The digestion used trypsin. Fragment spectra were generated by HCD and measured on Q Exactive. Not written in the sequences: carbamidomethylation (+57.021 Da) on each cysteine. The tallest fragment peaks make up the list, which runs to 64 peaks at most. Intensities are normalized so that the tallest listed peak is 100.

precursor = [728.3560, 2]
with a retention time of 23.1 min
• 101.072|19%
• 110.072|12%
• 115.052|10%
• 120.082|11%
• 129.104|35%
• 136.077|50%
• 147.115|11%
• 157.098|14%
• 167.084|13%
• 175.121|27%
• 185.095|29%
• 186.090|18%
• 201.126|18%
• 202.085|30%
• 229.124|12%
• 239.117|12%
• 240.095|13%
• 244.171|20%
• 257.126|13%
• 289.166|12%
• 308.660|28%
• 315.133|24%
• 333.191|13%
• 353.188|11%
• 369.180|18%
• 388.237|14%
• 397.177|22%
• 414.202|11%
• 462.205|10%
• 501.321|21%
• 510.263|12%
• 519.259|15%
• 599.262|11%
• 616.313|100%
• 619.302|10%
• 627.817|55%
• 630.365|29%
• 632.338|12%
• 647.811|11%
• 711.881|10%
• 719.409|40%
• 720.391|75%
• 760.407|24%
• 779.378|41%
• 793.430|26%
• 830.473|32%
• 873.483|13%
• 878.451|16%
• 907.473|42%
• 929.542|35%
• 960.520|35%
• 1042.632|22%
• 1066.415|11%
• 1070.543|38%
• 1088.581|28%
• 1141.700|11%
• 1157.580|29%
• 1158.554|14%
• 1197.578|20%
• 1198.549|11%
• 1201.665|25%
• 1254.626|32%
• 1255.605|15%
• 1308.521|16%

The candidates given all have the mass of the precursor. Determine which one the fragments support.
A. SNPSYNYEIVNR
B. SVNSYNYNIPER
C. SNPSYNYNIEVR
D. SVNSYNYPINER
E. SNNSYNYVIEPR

A, sequence SNPSYNYEIVNR. Count of matched b and y ions: 12 for A, 1 for B, 9 for C, 1 for D and 4 for E.

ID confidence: 0.99
Peak annotations: immonium Y = 136.077, y1 = 175.121, b2 = 202.085, y2 = 289.166, y3 = 388.237, internal NPSY = 462.205, y4 = 501.321, y10-NH3 2+ = 619.302, y10 2+ = 627.817, y5 = 630.365, y6 = 793.430, y7 = 907.473, y8 = 1070.543, y9 = 1157.580, y10 = 1254.626